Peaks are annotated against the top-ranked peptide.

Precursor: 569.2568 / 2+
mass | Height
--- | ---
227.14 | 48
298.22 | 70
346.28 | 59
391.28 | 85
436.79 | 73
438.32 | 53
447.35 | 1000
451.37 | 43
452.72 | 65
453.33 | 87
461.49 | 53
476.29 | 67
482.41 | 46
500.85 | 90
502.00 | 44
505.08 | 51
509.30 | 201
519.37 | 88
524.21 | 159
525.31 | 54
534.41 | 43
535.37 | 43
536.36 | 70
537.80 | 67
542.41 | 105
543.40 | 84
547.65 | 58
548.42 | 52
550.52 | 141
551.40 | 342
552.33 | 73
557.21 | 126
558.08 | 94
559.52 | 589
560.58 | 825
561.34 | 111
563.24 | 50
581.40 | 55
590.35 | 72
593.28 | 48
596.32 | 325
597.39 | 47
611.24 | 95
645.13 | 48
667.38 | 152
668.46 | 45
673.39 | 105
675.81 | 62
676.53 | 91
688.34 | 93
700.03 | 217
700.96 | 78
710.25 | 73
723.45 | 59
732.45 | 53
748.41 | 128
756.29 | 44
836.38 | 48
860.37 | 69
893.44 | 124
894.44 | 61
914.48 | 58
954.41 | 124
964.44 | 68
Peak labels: y3 +AQK at 346.28, y4 +Y at 509.30, y5 +S at 596.32, y6 +A at 667.38, y8 +PE at 893.44, y8(2+) at 447.35, b2-H2O at 227.14, b4-H2O at 453.33, b5-H2O at 524.21, b6-H2O at 611.24, precursor-H2O(2+) at 560.58, b5-H2O+i at 525.31, y5+i at 597.39, y6+i at 668.46, y8+i at 894.44
Rank 1: EDPEASYAQK, confident, 99%
PTMs: none
Theoretical neutral mass: 1136.4986 Da
Mass error: +0.4 ppm
Intensity explained: 42%
Bonds covered: 5 of 9
Residues whose order the peaks leave open: E1-D2, P3-E4, A8-K10

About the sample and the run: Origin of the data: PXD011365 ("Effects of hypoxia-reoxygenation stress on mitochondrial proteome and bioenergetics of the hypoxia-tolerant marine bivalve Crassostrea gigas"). Taxonomy: Magallana gigas. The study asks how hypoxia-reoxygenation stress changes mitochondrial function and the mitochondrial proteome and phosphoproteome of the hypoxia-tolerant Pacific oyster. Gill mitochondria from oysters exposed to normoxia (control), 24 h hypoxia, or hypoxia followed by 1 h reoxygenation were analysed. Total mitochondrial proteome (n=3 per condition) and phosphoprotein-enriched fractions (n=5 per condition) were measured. The sample: material: gill mitochondria; extract: phosphoprotein-enriched mitochondrial proteins. Protein cleavage by trypsin. The fragment scans are low resolution (about ±0.5 m/z).